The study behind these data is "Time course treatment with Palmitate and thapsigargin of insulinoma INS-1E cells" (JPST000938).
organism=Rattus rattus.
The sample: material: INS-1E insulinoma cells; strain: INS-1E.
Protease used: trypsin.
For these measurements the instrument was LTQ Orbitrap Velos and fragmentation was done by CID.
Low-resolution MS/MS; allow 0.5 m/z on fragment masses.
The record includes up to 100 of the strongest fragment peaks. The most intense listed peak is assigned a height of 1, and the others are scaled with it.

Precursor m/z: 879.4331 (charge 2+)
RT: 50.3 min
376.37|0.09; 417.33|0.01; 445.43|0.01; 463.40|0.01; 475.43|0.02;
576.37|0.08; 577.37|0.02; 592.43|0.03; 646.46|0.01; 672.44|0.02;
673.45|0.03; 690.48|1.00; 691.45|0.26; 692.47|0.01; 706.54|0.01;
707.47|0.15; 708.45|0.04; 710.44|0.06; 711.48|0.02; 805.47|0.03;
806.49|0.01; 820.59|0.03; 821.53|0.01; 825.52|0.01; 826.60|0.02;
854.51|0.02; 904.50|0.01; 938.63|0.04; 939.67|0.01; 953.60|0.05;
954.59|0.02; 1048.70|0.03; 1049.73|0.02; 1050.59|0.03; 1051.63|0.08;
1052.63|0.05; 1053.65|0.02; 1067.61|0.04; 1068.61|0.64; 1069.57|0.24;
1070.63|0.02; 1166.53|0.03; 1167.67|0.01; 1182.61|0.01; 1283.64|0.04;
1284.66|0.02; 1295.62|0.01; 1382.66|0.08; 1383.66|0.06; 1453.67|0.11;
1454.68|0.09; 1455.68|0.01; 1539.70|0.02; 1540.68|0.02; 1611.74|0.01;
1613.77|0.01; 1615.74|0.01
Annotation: 690.48 y5, 805.47 y6 +D, 1051.63 y8 +FV, 1166.53 y9 +D, 1382.66 y11 +SE, 376.37 b1 +(itraq8)-A, 592.43 b3 +SE, 707.47 b4 +D, 854.51 b5 +F, 953.60 b6 +V, 1068.61 b7 +D, 576.37 y4-NH3, 673.45 y5-NH3, 1050.59 b7-H2O, 577.37 y4-NH3 isotope, 691.45 y5 isotope, 708.45 b4 isotope, 806.49 y6 isotope, 954.59 b6 isotope, 1052.63 y8 isotope, 1069.57 b7 isotope, 1167.67 y9 isotope
Candidate: (itraq8)-ASEDFVDPW(diox)TVR
Confidence in the match: 90%
Mods: an iTRAQ 8-plex tag on the N-terminus and dioxidation on W9 | Chemical formula: C71[13C]7H116N19[15N]O26 | Explained intensity: 78% | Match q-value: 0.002 | Precursor neutral mass: 1756.852 Da